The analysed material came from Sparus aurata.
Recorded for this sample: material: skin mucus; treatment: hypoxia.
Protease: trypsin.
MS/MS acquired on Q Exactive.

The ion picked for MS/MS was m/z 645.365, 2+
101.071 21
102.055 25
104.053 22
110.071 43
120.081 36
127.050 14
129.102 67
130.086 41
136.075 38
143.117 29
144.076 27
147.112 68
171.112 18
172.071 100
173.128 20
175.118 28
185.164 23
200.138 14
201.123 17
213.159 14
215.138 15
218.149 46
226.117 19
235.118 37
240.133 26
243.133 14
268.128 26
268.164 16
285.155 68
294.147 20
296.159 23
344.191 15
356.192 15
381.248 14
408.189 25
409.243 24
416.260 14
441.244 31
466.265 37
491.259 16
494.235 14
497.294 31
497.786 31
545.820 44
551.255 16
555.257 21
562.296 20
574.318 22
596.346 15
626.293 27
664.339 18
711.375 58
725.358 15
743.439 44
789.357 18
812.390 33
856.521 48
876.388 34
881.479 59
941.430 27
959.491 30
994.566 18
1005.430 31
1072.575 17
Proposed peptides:
1) [-17.0265]-QAILGIHNEIAK: 0.99
Calculated monoisotopic mass: 1288.7139 Da
Cleavages seen: 8 of 11
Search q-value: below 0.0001
Species: Sparus aurata
Observed mass: 1288.715 Da
Order not shown by the fragments: Q1-I3, N8-E9
Fragment ions:
y1: 147.112
y1-H2O: 129.102
y8: 881.479
y6: 711.375
y2: 218.149
y10-NH3 2+: 545.820
imm(H): 110.071
y1-NH3: 130.086
b5: 466.265
y9 2+: 497.786
y8 2+: 441.244
b9: 959.491
imm(E): 102.055
b4: 409.243
b3: 296.159
y5: 574.318
imm(Q): 101.071
y9: 994.566
b10: 1072.575
y2-NH3: 201.123
a3: 268.164
y6 2+: 356.192
a4: 381.248
int IHNE: 494.235
y2-H2O: 200.138